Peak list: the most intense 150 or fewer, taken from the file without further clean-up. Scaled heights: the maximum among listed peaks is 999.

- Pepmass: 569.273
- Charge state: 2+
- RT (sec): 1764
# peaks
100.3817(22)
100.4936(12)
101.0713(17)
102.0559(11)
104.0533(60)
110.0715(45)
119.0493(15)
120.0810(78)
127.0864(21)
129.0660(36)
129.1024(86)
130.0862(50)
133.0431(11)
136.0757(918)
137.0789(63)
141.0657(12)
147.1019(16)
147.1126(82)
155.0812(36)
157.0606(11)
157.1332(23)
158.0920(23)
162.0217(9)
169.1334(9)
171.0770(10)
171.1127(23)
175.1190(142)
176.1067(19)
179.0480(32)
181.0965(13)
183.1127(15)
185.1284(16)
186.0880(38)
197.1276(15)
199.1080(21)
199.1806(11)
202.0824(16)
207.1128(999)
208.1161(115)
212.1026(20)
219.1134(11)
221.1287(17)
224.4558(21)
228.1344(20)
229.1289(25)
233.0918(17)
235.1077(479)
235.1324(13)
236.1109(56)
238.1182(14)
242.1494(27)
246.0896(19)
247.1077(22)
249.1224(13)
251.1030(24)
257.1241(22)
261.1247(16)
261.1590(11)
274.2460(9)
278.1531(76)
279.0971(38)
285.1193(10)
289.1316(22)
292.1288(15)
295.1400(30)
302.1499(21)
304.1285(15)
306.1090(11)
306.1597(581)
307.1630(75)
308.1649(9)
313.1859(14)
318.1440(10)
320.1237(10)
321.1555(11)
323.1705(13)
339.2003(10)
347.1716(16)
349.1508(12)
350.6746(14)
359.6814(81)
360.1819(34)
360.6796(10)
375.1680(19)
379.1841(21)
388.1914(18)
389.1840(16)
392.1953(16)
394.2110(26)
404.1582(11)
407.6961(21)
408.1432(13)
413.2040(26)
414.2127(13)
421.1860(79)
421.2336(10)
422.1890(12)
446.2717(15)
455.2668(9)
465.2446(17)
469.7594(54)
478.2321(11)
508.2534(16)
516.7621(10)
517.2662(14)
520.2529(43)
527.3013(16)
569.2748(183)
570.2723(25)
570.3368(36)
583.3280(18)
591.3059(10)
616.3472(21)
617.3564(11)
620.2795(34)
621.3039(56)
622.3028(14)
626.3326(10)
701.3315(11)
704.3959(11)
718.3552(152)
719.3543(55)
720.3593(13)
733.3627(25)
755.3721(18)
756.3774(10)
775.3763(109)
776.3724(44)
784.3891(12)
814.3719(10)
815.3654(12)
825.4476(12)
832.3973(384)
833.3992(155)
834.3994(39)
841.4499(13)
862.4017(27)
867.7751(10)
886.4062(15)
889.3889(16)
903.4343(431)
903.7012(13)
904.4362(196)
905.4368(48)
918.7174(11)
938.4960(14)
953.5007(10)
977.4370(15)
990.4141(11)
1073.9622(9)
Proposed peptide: AYAGGPTVDMR 99%
Chemical formula: C48H76N14O16S; Calculated monoisotopic mass: 1136.5284 Da; Explained intensity: 70%; Cleavages seen: 8 of 10; Protein: Fibrocystin-L (CHLRE_07g340450v5, A0A2K3DKH4); Protein's organism: Chlamydomonas reinhardtii; Precursor neutral mass: 1136.531 Da; Order not shown by the fragments: A1-Y2, A3-G4
Fragment matches: 101.07 [internal AG-CO]; 104.05 [imm(M)]; 127.09 [internal GP-CO]; 129.07 [internal AG]; 136.08 [imm(Y)]; 137.08 [imm(Y) 13C]; 155.08 [internal GP]; 158.09 [y1-NH3]; 171.11 [internal PT-CO]; 175.12 [y1]; 181.10 [internal PT-H2O]; 186.09 [internal AGG]; 199.11 [internal PT]; 207.11 [a2]; 208.12 [a2 13C]; 212.10 [internal GGP]; 235.11 [b2]; 236.11 [b2 13C]; 278.15 [a3]; 289.13 [y2-NH3]; 292.13 [internal YAG]; 302.15 [y5-H2O 2+]; 306.16 [y2]; 307.16 [y2 13C]; 308.16 [y2 13C2]; 349.15 [internal YAGG]; 350.67 [y6-H2O 2+]; 359.68 [y6 2+]; 360.18 [y6 2+ 13C]; 379.18 [y7-H2O 2+]; 388.19 [y7 2+]; 404.16 [y3-NH3]; 407.70 [y8-H2O 2+]; 413.20 [internal PTVD]; 421.19 [y3]; 422.19 [y3 13C]; 520.25 [y4]; 569.27 [precursor 2+]; 621.30 [y5]; 622.30 [y5 13C]; 701.33 [y6-NH3]; 718.36 [y6]; 719.35 [y6 13C]; 720.36 [y6 13C2]; 775.38 [y7]; 776.37 [y7 13C]; 814.37 [b9-H2O]; 815.37 [y8-NH3]; 886.41 [y9-NH3]; 903.43 [y9]; 904.44 [y9 13C]; 905.44 [y9 13C2]

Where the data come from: The sample comes from Chlamydomonas reinhardtii. Conditions of this sample: strain: 21gr (CC-1690, mt+); genotype: wild type; material: cilia. The sample was digested using trypsin. How were the spectra acquired? On Q Exactive HF, using HCD.